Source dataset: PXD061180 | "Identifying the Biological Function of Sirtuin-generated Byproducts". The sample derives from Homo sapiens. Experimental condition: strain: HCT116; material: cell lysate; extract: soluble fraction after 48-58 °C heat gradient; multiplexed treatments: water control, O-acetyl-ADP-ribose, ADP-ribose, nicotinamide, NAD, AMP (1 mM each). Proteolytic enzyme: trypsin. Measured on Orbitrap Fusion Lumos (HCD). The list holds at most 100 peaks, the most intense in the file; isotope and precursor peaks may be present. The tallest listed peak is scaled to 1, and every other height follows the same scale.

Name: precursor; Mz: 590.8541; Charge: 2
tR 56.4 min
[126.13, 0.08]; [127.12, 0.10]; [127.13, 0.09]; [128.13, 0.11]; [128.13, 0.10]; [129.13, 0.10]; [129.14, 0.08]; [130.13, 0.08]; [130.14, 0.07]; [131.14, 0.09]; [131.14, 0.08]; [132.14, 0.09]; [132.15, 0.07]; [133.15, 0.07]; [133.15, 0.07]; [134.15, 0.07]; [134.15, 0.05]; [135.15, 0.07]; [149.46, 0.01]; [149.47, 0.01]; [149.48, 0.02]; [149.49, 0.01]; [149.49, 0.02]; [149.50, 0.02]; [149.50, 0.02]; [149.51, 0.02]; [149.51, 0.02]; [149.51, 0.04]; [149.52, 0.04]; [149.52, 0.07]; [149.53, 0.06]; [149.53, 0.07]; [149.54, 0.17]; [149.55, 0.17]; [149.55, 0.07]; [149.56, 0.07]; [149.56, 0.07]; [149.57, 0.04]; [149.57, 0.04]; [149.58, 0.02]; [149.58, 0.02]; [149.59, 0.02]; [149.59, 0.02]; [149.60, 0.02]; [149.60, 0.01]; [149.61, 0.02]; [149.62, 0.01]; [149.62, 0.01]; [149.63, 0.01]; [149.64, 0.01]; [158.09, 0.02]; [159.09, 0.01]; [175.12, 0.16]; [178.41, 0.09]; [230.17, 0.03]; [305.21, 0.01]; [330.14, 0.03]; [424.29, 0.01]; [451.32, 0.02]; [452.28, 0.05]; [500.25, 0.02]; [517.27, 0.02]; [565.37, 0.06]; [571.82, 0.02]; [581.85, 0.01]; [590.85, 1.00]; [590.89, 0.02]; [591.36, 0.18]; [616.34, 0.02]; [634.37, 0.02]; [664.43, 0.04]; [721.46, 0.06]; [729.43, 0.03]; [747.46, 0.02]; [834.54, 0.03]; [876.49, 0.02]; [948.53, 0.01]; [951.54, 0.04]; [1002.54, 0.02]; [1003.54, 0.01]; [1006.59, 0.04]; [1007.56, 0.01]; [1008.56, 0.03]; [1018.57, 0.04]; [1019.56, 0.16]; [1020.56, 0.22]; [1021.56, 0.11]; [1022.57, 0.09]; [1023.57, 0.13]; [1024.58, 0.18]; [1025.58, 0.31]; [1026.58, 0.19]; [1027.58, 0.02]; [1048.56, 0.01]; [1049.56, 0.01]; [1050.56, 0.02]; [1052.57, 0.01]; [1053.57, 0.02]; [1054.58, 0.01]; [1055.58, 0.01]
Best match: [TMTpro]-FLVGLGDR
Assignment confidence: confident, 99%
Modifications: a TMTpro tag on the N-terminus
Precursor error: -0.0 ppm
Matched intensity: 51%
Bonds covered: 6 of 7
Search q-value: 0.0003
Protein match: DnaJ homolog subfamily C member 14 (DNAJC14, Q6Y2X3)
Protein's organism: Homo sapiens
Measured neutral mass: 1179.694 Da
Order not shown by the fragments: G6-D7
Peaks accounted for: y1 (175.12), y5 (517.27), y6 (616.34), y7 (729.43), b1 (452.28), b2 (565.37), b3 (664.43), b4 (721.46), b5 (834.54), b7 (1006.59), y1-NH3 (158.09), y3-NH3 (330.14), y5-NH3 (500.25), a1 (424.29), precursor-H2O++ (581.85), precursor++ (590.85), intact tag (305.21), reporter ion (126.13), reporter ion (127.12), reporter ion (127.13), reporter ion (128.13), reporter ion (128.13), reporter ion (129.13), reporter ion (129.14), reporter ion (130.13), reporter ion (130.14), reporter ion (131.14), reporter ion (131.14), reporter ion (132.14), reporter ion (132.15), reporter ion (133.15), reporter ion (133.15), reporter ion (134.15), reporter ion (134.15), reporter ion (135.15), precursor++ iso1 (591.36)